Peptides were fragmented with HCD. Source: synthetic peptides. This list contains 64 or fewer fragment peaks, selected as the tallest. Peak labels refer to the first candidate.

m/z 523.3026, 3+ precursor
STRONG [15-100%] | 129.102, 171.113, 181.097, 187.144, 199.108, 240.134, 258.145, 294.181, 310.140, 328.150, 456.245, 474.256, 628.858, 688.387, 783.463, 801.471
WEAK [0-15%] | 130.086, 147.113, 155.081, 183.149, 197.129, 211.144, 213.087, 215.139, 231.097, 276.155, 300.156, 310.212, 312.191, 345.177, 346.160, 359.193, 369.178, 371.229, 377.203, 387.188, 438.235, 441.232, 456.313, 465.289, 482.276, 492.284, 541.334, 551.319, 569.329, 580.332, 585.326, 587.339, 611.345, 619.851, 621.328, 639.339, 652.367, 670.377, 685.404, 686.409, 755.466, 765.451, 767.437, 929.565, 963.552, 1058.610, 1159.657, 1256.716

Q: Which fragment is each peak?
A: 147.113 (y1); 276.155 (y2); 377.203 (y3); 474.256 (y4); 587.339 (y5); 688.387 (y6); 801.471 (y7); 929.565 (y8); 465.289 (y8^2); 1058.610 (y9); 1159.657 (y10); 580.332 (y10^2); 1256.716 (y11); 628.858 (y11^2); 685.404 (y12^2); 199.108 (b2); 312.191 (b3); 639.339 (b6); 767.437 (b7); 129.102 (y1-H2O); 130.086 (y1-NH3); 258.145 (y2-H2O); 359.193 (y3-H2O); 456.245 (y4-H2O); 569.329 (y5-H2O); 670.377 (y6-H2O); 783.463 (y7-H2O); 619.851 (y11-H2O^2); 181.097 (b2-H2O); 294.181 (b3-H2O); 492.284 (b5-H2O); 621.328 (b6-H2O); 963.552 (b9-H2O); 482.276 (b9-H2O^2); 171.113 (a2); 183.149 (internal IP-CO); 187.144 (internal TI-CO); 197.129 (internal TI-H2O); 211.144 (internal IP); 213.087 (internal TE-H2O); 215.139 (internal TI); 231.097 (internal TE); 310.140 (internal PTE-H2O); 328.150 (internal PTE); 371.229 (internal EKL); 441.232 (internal IPTE)

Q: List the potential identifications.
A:
  PTIPTEKLTIPTEK (very strong)

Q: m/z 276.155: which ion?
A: m/z 276.155 = y2; the last 2 residues (EK), charge 1+.

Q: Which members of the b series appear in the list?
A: b2, b3, b6 and b7.

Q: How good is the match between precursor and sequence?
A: Theoretical m/z 523.3029; mass error -0.6 ppm.

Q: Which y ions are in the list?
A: y1, y2, y3, y4, y5, y6, y7, y8, y9, y10, y11 and y12.